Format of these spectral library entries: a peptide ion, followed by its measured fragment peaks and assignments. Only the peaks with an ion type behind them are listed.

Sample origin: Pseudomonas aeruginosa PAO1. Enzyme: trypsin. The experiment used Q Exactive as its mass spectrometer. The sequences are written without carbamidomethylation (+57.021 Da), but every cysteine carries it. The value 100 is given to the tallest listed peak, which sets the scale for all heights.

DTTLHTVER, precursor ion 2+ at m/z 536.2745
175.119	27	y_1
300.118	51	b_3-H2O
321.172	22	y_5²⁺
504.277	67	y_4
641.337	100	y_5
754.416	23	y_6
Confidence in the match: 0.99

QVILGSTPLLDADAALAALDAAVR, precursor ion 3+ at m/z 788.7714
159.076	6	int DA-CO
171.112	6	int LG
175.119	24	y_1
183.149	8	int PL-CO
185.128	6	int AL
187.071	12	int DA
200.139	22	a_2
211.143	6	int PL
228.134	20	b_2
257.161	5	y_2-NH3
258.107	7	int ADA
274.188	12	y_2
302.097	7	int DAD
323.208	7	b_3-H2O
341.218	24	b_3
416.261	62	y_4
439.255	31	int PLLD
531.290	39	y_5
598.354	7	b_6
644.367	45	y_6
681.387	24	b_7-H2O
715.408	77	y_7
786.447	100	y_8
899.530	58	y_9
909.536	10	b_9
970.568	36	y_10
1156.640	10	y_12
Confidence in the match: 0.90

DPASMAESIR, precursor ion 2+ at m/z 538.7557
158.092	5	y_1-NH3
175.119	33	y_1
185.092	43	a_2
213.087	52	b_2
266.113	16	b_3-H2O
284.123	38	b_3
288.118	5	int AES
353.145	16	b_4-H2O
371.153	5	b_4
375.236	15	y_3
472.238	6	y_9-H2O²⁺
481.249	4	y_9²⁺
504.278	15	y_4
575.316	46	y_5
706.355	42	y_6
793.384	100	y_7
846.415	6	y_8-H2O
864.417	46	y_8
Confidence in the match: 0.99

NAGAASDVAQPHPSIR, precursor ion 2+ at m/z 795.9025
158.092	13	a_2
169.061	4	b_2-NH3
175.119	5	y_1
186.087	43	b_2
200.103	9	int AQ
226.083	3	b_3-NH3
235.119	3	int PH
243.109	38	b_3
286.152	3	a_4
297.119	12	b_4-NH3
314.146	28	b_4
368.158	9	b_5-NH3
385.183	10	b_5
455.191	4	b_6-NH3
455.261	5	y_4-NH3
472.221	4	b_6
472.287	69	y_4
570.215	4	b_7-NH3
587.241	4	b_7
609.346	5	y_5
669.285	10	b_8-NH3
686.313	8	b_8
689.372	4	y_6-NH3
703.367	4	y_14²⁺
703.865	6	y_14²⁺+i
706.399	100	y_6
834.463	22	y_7
905.498	45	y_8
1004.556	29	y_9
1119.579	22	y_10
1206.620	51	y_11
1277.653	39	y_12
1348.696	5	y_13
1405.721	14	y_14
Confidence in the match: 0.99

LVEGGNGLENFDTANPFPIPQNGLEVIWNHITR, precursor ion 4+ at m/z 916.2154
175.119	4	y_1
183.149	22	int PI-CO
185.164	25	a_2
186.088	4	int AN
211.144	8	int PI
213.159	18	b_2
217.133	27	int PF-CO
226.119	12	int PQ
245.128	21	int PF
262.118	5	int NF
342.182	11	int PFP
559.632	9	y_14³⁺
639.307	10	int PQNGLE
640.347	5	y_5
826.430	27	y_6
830.443	19	y_14-NH3²⁺
838.944	100	y_14²⁺
895.484	5	y_15²⁺
939.512	21	y_7
944.013	31	y_16²⁺
983.472	4	b_10
1017.546	4	y_17²⁺
1038.580	13	y_8
1066.077	13	y_18²⁺
1130.547	4	b_11
1167.626	18	y_9
1337.721	10	y_11
1451.777	13	y_12
1531.678	4	b_15
1676.882	35	y_14
Confidence in the match: 0.99